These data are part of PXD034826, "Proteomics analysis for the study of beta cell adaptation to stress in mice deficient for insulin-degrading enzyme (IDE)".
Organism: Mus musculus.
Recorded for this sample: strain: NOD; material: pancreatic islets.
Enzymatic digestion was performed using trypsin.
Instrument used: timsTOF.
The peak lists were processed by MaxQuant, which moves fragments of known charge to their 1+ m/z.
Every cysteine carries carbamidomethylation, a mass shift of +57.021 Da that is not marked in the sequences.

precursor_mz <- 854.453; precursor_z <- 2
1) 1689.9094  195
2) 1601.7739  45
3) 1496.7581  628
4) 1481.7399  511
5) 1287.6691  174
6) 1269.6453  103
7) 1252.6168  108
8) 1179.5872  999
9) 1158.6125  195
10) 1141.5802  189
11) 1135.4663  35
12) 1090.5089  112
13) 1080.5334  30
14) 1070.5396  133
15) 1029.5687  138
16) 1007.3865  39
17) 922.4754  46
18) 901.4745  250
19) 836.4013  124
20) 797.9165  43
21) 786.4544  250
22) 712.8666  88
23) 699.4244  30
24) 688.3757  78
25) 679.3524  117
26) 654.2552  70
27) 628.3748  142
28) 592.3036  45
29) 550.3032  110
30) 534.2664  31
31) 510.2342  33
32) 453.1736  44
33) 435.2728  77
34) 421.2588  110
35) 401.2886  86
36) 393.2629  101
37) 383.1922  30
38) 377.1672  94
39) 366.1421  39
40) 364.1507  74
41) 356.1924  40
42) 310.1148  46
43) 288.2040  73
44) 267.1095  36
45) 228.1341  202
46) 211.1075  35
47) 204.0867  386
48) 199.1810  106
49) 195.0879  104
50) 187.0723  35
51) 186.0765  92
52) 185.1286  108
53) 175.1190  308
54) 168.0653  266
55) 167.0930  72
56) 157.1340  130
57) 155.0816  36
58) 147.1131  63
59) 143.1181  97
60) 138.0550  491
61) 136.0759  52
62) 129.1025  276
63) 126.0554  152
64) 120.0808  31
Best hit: LIGHEEKDSAPTGVVR
Match confidence: near certain
Formula: C73H122N22O25
Theoretical neutral mass: 1706.8951 Da
Backbone bonds with an ion: 11 of 15
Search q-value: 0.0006
Measured neutral mass: 1706.891 Da
Residues whose order the peaks leave open: P11-V15
Matched peaks:
y1: 175.12
a2: 199.18
a4: 393.26
b4: 421.26
int GHEE: 453.17
b5: 550.30
y6: 628.37
b6: 679.35
y7: 699.42
y13²⁺: 712.87
y8: 786.45
y15²⁺: 797.92
y9: 901.47
b8: 922.48
y10: 1029.57
b10: 1080.53
y11-NH3: 1141.58
y11: 1158.61
y12-H2O: 1269.65
y12: 1287.67
y14: 1481.74